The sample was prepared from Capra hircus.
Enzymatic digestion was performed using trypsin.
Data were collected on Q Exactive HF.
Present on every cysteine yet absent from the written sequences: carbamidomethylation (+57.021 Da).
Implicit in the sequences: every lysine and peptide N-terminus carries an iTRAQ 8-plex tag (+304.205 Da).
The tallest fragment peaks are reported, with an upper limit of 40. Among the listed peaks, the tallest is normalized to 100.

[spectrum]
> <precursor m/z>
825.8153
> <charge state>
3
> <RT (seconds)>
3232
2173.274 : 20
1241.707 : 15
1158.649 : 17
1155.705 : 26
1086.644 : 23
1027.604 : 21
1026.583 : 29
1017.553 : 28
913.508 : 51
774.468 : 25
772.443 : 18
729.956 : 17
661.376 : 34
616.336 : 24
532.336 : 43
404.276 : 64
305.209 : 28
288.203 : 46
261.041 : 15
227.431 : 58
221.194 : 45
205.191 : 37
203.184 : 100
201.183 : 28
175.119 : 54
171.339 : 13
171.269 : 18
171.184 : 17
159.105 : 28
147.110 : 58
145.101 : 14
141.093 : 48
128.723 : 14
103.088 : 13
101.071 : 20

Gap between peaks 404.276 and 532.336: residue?
A gap of 128.060 fits glutamine (Q), residue mass 128.059.

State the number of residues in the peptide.
Length: 16 residues.

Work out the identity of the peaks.
175.12 → y(1)
288.20 → y(2)
616.34 → y(5)
913.51 → y(8)
1026.58 → y(9)
729.96 → y(10)++
404.28 → b(1)
532.34 → b(2)
661.38 → b(3)
774.47 → b(4)
1017.55 → b(6)
101.07 → immonium Q
305.21 → whole tag

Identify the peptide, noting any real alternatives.
VQELQDKLSPLAQELR, probability 0.99

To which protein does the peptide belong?
Apolipoprotein A-I (APOA1, P15497, Bos taurus), residues 157 to 172 (other genes whose proteins hold it: 5).

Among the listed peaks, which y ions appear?
y1, y2, y5, y8, y9 and y10.